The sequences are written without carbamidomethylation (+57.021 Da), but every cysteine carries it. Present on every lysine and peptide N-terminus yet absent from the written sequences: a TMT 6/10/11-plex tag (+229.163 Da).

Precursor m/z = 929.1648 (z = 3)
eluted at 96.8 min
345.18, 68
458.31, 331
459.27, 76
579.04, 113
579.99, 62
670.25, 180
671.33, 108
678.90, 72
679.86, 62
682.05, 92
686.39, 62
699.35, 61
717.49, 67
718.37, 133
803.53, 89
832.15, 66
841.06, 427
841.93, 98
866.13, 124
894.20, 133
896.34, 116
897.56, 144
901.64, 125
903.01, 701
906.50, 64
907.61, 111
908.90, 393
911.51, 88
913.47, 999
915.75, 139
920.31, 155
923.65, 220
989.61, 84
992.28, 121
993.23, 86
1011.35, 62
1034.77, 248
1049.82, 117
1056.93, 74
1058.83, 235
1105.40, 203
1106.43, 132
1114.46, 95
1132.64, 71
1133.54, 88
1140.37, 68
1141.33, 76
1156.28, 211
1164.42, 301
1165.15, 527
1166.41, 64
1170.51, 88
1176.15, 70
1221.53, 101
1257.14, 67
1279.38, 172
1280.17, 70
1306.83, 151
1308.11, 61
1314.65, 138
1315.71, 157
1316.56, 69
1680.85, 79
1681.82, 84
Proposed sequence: DLMENCIPNNQLSKPDALVR
Confidence: 0.99
Other candidates: none close
Mods: only the fixed ones
Calculated mass: 2784.4668 Da
Mass error: +2.1 ppm
Matched intensity: 29%
Backbone bonds with an ion: 7 of 19
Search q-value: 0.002
Source protein: Macoilin (Maco1, Q7TQE6)
Protein positions: 366-385
Protein's organism: Mus musculus
Precursor neutral mass: 2784.473 Da
Fragment assignments:
| m/z | ion |
|---|---|
| 670.25 | y6 |
| 678.90 | y10++ |
| 1680.85 | y13 |
| 841.06 | y13++ |
| 897.56 | y14++ |
| 1034.77 | y16++ |
| 1221.53 | y19++ |
| 345.18 | b1 |
| 718.37 | b4 |
| 1105.40 | b7 |
| 1058.83 | b14++ |
| 1257.14 | b18++ |
| 832.15 | y13-H2O++ |
| 458.31 | y4 or b2 |
| 1164.42 | y18++ or b16++ |
| 1106.43 | b7 iso1 |
| 1681.82 | y13 iso1 |

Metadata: In terms of species, the sample is from Mus musculus. Peptides were generated by digestion with trypsin. Fragmentation = CID. Expect fragment mass errors of up to 0.5 m/z.